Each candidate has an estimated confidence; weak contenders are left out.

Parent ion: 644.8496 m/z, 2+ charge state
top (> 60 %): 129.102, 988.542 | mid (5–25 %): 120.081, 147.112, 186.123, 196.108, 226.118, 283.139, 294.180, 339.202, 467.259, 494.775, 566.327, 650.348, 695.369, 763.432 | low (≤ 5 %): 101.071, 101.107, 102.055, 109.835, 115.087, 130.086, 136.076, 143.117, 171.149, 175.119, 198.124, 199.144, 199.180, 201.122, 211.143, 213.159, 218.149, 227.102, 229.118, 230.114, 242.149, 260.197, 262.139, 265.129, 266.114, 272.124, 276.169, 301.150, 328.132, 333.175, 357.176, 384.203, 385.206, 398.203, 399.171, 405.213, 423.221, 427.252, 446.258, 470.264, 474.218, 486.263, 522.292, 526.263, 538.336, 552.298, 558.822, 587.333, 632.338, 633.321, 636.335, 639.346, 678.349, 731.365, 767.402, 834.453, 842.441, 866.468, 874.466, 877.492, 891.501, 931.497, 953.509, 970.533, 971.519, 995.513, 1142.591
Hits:
1. DGKPQIQVEFK [0.99]
PTMs: none; Error: +1.8 ppm; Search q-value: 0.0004; Peptide ends: one end was not made by the enzyme
Interpreted peaks: 101.071 = immonium Q | 101.107 = immonium K | 102.055 = immonium E | 120.081 = immonium F | 129.102 = y(1)-H2O | 130.086 = y(1)-NH3 | 147.112 = y(1) | 186.123 = internal-GK | 198.124 = internal-PQ-CO | 201.122 = internal-VE-CO | 226.118 = internal-PQ | 229.118 = internal-VE | 242.149 = internal-QI | 276.169 = y(2)-H2O | 283.139 = b(3)-H2O | 294.180 = y(2) | 301.150 = b(3) | 339.202 = internal-PQI | 357.176 = internal-QVE | 384.203 = b(7) 2+ | 398.203 = b(4) | 405.213 = y(3)-H2O | 423.221 = y(3) | 467.259 = internal-PQIQ | 486.263 = y(8)-NH3 2+ | 494.775 = y(8) 2+ | 522.292 = y(4) | 526.263 = b(5) | 558.822 = y(9) 2+ | 566.327 = internal-PQIQV | 587.333 = y(10) 2+ | 632.338 = y(5)-H2O | 633.321 = y(5)-NH3 | 636.335 = precursor-NH3 2+ | 639.346 = b(6) | 650.348 = y(5) | 695.369 = internal-PQIQVE | 763.432 = y(6) | 767.402 = b(7) | 866.468 = b(8) | 874.466 = y(7)-NH3 | 970.533 = y(8)-H2O | 971.519 = y(8)-NH3 | 988.542 = y(8) | 995.513 = b(9) | 1142.591 = b(10)

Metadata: Protease used: trypsin. MS/MS fragmentation: HCD.